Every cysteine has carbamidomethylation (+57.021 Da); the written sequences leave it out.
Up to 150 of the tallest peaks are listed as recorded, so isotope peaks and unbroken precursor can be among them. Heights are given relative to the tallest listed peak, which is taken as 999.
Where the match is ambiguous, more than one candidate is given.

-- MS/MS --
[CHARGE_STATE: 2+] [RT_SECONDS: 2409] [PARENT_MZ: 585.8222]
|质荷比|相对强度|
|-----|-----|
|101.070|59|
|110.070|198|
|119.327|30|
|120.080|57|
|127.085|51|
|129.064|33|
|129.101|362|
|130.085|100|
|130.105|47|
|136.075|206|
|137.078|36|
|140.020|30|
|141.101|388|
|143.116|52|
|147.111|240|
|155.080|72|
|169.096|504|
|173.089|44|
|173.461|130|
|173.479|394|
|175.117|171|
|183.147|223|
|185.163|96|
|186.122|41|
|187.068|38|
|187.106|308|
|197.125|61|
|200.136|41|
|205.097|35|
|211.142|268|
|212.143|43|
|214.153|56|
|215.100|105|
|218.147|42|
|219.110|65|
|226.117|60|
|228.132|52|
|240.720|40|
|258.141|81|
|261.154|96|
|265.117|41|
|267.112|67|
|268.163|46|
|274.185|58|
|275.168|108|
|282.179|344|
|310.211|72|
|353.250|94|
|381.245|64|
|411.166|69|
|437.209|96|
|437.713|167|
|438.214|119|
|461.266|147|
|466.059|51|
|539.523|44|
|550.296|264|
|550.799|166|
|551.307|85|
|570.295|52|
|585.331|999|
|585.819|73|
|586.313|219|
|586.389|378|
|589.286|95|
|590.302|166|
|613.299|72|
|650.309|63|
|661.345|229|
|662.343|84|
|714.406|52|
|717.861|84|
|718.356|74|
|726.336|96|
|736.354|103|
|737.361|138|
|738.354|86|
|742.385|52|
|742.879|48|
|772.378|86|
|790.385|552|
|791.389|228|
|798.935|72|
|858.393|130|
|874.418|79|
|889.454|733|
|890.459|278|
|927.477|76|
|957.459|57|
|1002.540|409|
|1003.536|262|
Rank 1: APLVEAESVQK, firm
Calculated mass: 1169.6292 Da
Precursor mass error: +0.5 ppm
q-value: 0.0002
Order taken from the database: S8-V9
Assigned peaks: 101.070 imm(Q), 129.101 y1-H2O+, 130.085 y1-NH3+, 130.105 y1-H2O+ isotope, 141.101 a2+, 147.111 y1+, 169.096 b2+, 183.147 internal-PL-CO, 187.106 internal-SV, 200.136 internal-VQ-CO, 211.142 internal-PL, 212.143 internal-PL isotope, 228.132 internal-VQ, 258.141 y2-NH3+, 275.168 y2+, 282.179 b3+, 310.211 internal-PLV, 353.250 a4+, 381.245 b4+, 461.266 y4+, 550.296 y10++, 550.799 y10++ isotope, 585.819 p++, 590.302 y5+, 661.345 y6+, 662.343 y6+ isotope, 772.378 y7-H2O+, 790.385 y7+, 791.389 y7+ isotope, 889.454 y8+, 890.459 y8+ isotope, 1002.540 y9+, 1003.536 y9+ isotope

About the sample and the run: This sample is of Labeo rohita origin. Proteomic comparison of intestine tissue of Labeo rohita (rohu) infected with Aeromonas hydrophila versus PBS-injected controls, sampled 48 hours after challenge. Label-free discovery proteomics on four pooled samples per group, with targeted SRM validation. Experimental condition: material: intestine tissue; treatment: vehicle (PBS injection); time: 48 hours post infection. The digesting enzyme was trypsin. Precursors were fragmented using HCD; instrument: Orbitrap Fusion.